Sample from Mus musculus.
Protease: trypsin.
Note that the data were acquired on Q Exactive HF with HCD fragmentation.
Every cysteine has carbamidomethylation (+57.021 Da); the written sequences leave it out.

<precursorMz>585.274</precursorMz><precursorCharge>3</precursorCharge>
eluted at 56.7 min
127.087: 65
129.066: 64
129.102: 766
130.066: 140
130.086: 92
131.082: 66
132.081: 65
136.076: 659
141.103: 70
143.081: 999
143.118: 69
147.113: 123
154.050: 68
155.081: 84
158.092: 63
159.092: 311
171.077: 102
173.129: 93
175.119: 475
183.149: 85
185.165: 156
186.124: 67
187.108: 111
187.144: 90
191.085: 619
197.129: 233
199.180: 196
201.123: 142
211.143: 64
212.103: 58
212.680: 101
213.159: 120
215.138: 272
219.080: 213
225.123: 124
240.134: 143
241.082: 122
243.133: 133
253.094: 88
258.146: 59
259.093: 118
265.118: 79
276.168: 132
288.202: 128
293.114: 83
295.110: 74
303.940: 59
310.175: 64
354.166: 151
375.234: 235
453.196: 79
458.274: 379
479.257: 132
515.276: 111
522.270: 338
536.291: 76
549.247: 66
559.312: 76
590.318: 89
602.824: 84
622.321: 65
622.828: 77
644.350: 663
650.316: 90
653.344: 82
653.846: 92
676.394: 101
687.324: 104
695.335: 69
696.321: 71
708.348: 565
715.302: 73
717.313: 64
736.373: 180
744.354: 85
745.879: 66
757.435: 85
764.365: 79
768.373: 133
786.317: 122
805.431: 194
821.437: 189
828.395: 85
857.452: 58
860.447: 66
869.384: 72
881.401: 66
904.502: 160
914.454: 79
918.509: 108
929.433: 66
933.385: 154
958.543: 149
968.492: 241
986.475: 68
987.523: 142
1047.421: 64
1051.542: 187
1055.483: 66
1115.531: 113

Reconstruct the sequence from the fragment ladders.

The precursor appears at m/z 585.274 with charge 3+; its neutral mass is 1752.800 Da.

We read the y series from the C-terminus, starting from water plus a proton (19.018):
y1 175.119: +156.101 = R
y2 276.168: +101.049 = T
y3 375.234: +99.066 = V
y4 522.270: +147.036 = M(+15.99)
y5 708.348: +186.078 = W
y6 821.437: +113.089 = L/I
y7 968.492: +147.055 = F
y8 1115.531: +147.039 = M(+15.99)
Final y -> MH+: 638.28 = an open gap

For the b series, read from the N-terminus and start from a proton (1.007):
b2 219.080: +218.073 = possibly A + M(+15.99), or M + S (order not shown)
b(n) 786.317: +567.237 = an open gap
b(n) 933.385: +147.068 = F

b 219.080 plus y 1115.531 differs from the neutral mass plus two protons by 420.20 = an open gap

These singly charged ions give only part of the sequence: <gap 218.073><gap 420.20>M[Oxidation]FLWM[Oxidation]VTR. L is written for L/I.

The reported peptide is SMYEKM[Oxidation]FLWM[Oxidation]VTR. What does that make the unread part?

SM weighs 218.073, for the gap of 218.073.
YEK weighs 420.201, for the gap of 420.20.
Whole peptide: calculated 1752.804 Da, measured 1752.800.

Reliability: almost certain, 99%
Peak identities:
mz,ion
175.12,y(1)
276.17,y(2)
375.23,y(3)
522.27,y(4)
708.35,y(5)
821.44,y(6)
968.49,y(7)
1115.53,y(8)
622.32,y(9)(2+)
768.37,y(11)(2+)
219.08,b(2)
786.32,b(6)
933.39,b(7)
158.09,y(1)-NH3
458.27,y(4)-CH4SO
644.35,y(5)-CH4SO
757.44,y(6)-CH4SO
904.50,y(7)-CH4SO
1051.54,y(8)-CH4SO
590.32,y(9)-CH4SO(2+)
736.37,y(11)-CH4SO(2+)
869.38,b(7)-CH4SO
191.09,a(2)
536.29,internal KM[Oxidation]FL
136.08,imm(Y)
159.09,imm(W)
622.83,y(9)(2+) M+1